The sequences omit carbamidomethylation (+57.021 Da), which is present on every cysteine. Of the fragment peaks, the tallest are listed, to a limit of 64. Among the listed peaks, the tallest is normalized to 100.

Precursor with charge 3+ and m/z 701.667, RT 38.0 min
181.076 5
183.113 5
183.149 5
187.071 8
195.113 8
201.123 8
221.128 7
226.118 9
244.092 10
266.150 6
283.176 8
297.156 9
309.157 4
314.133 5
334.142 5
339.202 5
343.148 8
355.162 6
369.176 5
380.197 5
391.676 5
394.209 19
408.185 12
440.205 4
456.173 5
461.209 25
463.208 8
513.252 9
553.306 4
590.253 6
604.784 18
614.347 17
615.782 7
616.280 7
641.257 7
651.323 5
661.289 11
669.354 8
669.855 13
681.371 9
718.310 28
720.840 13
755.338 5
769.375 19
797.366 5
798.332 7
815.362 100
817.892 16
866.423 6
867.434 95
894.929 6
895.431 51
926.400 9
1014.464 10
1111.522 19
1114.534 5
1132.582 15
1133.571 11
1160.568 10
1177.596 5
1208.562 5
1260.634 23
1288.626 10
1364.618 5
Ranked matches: no peptide assigned
Precursor neutral mass: 2101.979 Da

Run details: Enzyme: trypsin. How were the spectra acquired? On Q Exactive, using HCD.